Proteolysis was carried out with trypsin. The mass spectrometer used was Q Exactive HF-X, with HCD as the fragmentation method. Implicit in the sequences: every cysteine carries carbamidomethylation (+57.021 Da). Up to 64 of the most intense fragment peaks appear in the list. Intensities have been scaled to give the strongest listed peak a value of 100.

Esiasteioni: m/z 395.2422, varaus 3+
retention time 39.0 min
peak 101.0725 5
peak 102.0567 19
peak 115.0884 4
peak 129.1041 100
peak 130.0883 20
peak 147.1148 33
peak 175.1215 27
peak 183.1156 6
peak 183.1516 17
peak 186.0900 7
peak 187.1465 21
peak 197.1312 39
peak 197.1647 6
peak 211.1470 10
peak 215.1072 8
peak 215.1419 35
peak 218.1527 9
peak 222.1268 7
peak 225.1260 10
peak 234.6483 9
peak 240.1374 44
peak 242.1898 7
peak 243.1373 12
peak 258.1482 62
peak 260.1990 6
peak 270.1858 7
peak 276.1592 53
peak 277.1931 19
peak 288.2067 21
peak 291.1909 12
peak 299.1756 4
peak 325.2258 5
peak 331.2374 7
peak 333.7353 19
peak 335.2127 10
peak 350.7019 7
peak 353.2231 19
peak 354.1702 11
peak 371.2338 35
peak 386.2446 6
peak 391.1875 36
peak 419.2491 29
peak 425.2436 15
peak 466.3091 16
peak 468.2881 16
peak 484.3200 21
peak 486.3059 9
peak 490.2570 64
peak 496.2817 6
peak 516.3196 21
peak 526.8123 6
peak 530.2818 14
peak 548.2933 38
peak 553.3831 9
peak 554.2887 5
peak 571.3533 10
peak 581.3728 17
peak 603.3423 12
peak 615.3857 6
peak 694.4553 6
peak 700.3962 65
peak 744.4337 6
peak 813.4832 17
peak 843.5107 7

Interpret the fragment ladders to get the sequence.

The precursor's neutral mass is 1182.705 Da, given m/z 395.2422 and charge 3+.

y series, reading in from the C-terminus, initial value water plus a proton (19.018):
y1 147.1148: +128.0970 = K
y2 276.1592: +129.0444 = E
y3 391.1875: +115.0283 = D
y4 490.2570: +99.0695 = V
y5 603.3423: +113.0853 = L/I
y6 700.3962: +97.0539 = P
y7 813.4832: +113.0870 = L/I
From the last y ion to the intact peptide (MH+): 370.23 = an unassigned stretch

The b series goes from the N-terminus, and its starting value is a proton (1.007):
b2 243.1373: +242.1300 = a gap that fits E + L/I, or K + N (order open)
b3 371.2338: +128.0965 = K
b4 484.3200: +113.0862 = L/I
b5 581.3728: +97.0528 = P
b6 694.4553: +113.0825 = L/I

That gives [gap 242.1300]KLPLVDEK; these steps do not settle the rest. Any L could be I.

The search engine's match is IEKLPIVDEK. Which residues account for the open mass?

242.1300 Da is IE, whose residues add up to 242.127.
Its calculated mass is 1182.686 Da, and the precursor gives 1182.705.

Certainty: 0.99
Assigned peaks: 102.0567 -> immonium E, 129.1041 -> y1-H2O, 130.0883 -> y1-NH3, 147.1148 -> y1, 183.1516 -> int. LP-CO, 211.1470 -> int. LP, 215.1072 -> int. VD, 215.1419 -> a2, 225.1260 -> b2-H2O, 242.1898 -> int. KL, 243.1373 -> b2, 258.1482 -> y2-H2O, 276.1592 -> y2, 291.1909 -> b5++, 350.7019 -> y6++, 353.2231 -> b3-H2O, 371.2338 -> b3, 391.1875 -> y3, 425.2436 -> int. PIVD, 466.3091 -> b4-H2O, 468.2881 -> int. EKLP, 484.3200 -> b4, 490.2570 -> y4, 526.8123 -> y9-H2O++, 554.2887 -> int. PIVDE, 581.3728 -> b5, 603.3423 -> y5, 694.4553 -> b6, 700.3962 -> y6, 813.4832 -> y7
Likely also present: TLKVEVGQLAK, charge 3, m/z 395.92; its peaks: 218.1527 -> y2, 331.2374 -> y3, 516.3196 -> y5, 571.3533 -> b5, 744.4337 -> y7